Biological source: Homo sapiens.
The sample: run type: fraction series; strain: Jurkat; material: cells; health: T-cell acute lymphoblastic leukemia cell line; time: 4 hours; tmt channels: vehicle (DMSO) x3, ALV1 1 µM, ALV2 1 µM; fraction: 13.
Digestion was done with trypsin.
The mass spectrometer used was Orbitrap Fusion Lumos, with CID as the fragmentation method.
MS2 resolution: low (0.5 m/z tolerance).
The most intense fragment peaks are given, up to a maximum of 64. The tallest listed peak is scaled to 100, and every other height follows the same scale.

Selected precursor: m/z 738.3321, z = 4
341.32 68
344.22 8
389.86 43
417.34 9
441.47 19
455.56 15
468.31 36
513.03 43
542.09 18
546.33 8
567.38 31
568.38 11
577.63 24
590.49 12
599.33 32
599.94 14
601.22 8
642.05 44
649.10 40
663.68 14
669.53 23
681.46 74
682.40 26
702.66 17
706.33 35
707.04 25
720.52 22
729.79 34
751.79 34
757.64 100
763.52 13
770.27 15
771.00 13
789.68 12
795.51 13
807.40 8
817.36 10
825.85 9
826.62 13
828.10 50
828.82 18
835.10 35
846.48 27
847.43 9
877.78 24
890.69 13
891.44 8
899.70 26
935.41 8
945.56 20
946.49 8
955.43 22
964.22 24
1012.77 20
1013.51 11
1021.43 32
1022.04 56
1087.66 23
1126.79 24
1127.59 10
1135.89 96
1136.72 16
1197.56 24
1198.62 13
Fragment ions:
mz,ion
546.33,y4
1197.56,y10
599.33,y10++
649.10,y11++ +V
770.27,y13++ +NE
835.10,y14++ +E
899.70,y15++ +E
964.22,y16++ +E
1021.43,y17++ +D
1135.89,y19++ +PM
757.64,y19+++
795.51,y20+++ +N
468.31,b2 +[TMT6plex]-TH
567.38,b3 +V
681.46,b4 +N
341.32,b4++
389.86,b5++ +P
455.56,b6++ +M
513.03,b7++ +D
577.63,b8++ +E
642.05,b9++ +E
706.33,b10++ +E
763.52,b11++ +N
828.10,b12++ +E
877.78,b13++ +V
891.44,b6-H2O
568.38,b3 isotope
682.40,b4 isotope
1198.62,y10 isotope
Candidates:
  [TMT6plex]-THVNPMDEEENEVNHVN[Deamidated]GEQENR, 0.65
  [TMT6plex]-THVNPMDEEENEVN[Deamidated]HVNGEQENR, 0.30
Localization is not certain.
Protein match: WD repeat-containing protein 48 (WDR48, Q8TAF3)